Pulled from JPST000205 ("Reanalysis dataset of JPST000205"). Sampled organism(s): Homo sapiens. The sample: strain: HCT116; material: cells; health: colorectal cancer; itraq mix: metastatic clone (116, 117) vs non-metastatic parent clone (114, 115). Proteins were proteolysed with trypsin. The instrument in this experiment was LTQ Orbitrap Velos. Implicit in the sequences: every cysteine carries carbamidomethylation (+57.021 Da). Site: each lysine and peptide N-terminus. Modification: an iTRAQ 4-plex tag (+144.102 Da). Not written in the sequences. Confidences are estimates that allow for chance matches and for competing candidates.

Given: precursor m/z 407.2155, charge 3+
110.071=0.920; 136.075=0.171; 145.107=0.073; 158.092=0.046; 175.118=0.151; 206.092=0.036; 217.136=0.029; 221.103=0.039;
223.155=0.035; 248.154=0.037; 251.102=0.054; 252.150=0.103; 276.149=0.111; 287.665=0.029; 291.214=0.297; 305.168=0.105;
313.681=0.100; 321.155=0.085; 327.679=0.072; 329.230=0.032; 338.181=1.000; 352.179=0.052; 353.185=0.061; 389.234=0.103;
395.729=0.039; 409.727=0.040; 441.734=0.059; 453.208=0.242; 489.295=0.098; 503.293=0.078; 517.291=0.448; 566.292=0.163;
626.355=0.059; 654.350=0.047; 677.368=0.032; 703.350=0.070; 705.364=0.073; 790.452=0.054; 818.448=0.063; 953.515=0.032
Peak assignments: 175.118 -> y1, 338.181 -> y2, 453.208 -> y3, 566.292 -> y4, 703.350 -> y5, 352.179 -> y5 2+, 276.149 -> b1, 389.234 -> b2, 517.291 -> b3, 654.350 -> b4, 327.679 -> b4 2+, 441.734 -> b6 2+, 158.092 -> y1-NH3, 321.155 -> y2-NH3, 248.154 -> a1, 489.295 -> a3, 626.355 -> a4, 110.071 -> H immonium, 136.075 -> Y immonium, 145.107 -> whole tag
Hits:
- MLQHIDYR [near certain]
Mods: only the fixed ones
Calculated monoisotopic mass: 1218.6301 Da
Error: -4.5 ppm
Matched intensity: 75%
Cleavages seen: 7 of 7
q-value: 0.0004
Precursor neutral mass: 1218.625 Da
Residues whose order the peaks leave open: none